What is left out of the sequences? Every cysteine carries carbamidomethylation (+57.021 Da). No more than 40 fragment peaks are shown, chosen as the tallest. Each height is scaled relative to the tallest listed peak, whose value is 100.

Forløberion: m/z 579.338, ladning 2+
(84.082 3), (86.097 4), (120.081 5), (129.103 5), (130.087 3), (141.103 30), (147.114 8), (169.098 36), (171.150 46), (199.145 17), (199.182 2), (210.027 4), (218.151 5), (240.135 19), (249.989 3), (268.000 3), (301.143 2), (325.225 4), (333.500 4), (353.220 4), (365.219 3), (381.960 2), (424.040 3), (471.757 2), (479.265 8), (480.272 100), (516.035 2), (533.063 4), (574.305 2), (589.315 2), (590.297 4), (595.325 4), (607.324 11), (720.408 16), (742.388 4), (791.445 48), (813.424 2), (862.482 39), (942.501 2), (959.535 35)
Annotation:
ion	m/z
imm K-NH3	84.082
imm L/I	86.097
imm F	120.081
y1-H2O+	129.103
y1-NH3+	130.087
internal-PA-CO	141.103
y1+	147.114
internal-PA	169.098
a2+	171.150
b2+	199.145
y2+	218.151
internal-PAA	240.135
internal-PAAL	353.220
y3+	365.219
y9-NH3++	471.757
y4+	479.265
y9++	480.272
y5-NH3+	590.297
internal-PAALQN	595.325
y5+	607.324
y6+	720.408
y7+	791.445
y8+	862.482
y9-NH3+	942.501
y9+	959.535
Call: VVPAALQNFAK (99%)
Modifications: none
Chemical formula: C54H88N14O14
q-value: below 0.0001
Order not shown by the fragments: none

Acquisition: Peptides were produced with trypsin as the protease. Data acquired on Q Exactive.